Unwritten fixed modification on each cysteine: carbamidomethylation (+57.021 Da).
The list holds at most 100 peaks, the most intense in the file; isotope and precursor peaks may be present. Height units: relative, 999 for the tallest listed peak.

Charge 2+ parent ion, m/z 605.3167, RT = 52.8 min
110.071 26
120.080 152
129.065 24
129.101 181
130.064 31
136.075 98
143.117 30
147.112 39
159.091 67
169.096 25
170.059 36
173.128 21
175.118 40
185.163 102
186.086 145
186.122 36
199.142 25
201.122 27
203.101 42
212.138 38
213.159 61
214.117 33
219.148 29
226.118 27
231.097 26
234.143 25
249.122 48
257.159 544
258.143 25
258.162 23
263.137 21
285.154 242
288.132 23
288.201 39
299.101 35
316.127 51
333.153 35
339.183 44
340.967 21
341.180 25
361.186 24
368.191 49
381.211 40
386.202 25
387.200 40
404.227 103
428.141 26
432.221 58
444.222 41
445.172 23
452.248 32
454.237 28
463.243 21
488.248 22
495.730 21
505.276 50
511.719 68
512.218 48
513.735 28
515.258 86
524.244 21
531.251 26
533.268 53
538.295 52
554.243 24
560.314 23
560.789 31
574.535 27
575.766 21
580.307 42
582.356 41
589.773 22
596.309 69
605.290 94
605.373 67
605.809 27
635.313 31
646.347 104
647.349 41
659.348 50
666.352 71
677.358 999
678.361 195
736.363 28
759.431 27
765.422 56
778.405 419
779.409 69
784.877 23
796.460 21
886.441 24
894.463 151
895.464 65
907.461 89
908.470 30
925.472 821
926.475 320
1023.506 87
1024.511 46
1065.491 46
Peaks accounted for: 120.080 F immonium; 129.065 b2; 129.101 y1-H2O; 147.112 y1; 186.086 b3; 214.117 internal GGV; 226.118 internal PGA; 234.143 y2; 249.122 internal FT; 257.159 a4; 258.162 a4 iso1; 285.154 b4; 339.183 y7++; 361.186 internal GGVF; 381.211 y3; 404.227 a5; 432.221 b5; 444.222 internal PGAAF; 452.248 y4; 454.237 y9-H2O++; 463.243 y9++; 505.276 y5-H2O; 515.258 b6-H2O; 531.251 internal PGAAFS; 533.268 b6; 560.789 y12-H2O++; 580.307 y6; 596.309 prec-H2O++; 659.348 y7-H2O; 677.358 y7; 678.361 y7 iso1; 778.405 y8; 779.409 y8 iso1; 907.461 y9-H2O; 908.470 y9-H2O iso1; 925.472 y9; 926.475 y9 iso1
First choice: AGGVFTPGAAFSK
Chance of being right: 0.99
Formula: C56H84N14O16
Precursor error: -0.1 ppm
Explained intensity: 67%
Bonds covered: 10 of 12
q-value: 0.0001
Source protein: Saccharopine dehydrogenase-like oxidoreductase (SCCPDH, Q8NBX0)
Taxon: Homo sapiens
Stretches of unproven order: A1-G2, G8-A9

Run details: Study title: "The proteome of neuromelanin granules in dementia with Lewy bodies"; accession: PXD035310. Origin (species): Homo sapiens. Exploratory study of the proteome of neuromelanin granules and the surrounding substantia nigra tissue, isolated by laser microdissection from post-mortem brains of dementia with Lewy bodies cases and healthy controls. Global label-free data-dependent proteomics was validated by targeted parallel reaction monitoring. The proteins had been digested by trypsin. Recorded with HCD fragmentation (instrument: Orbitrap Fusion Lumos).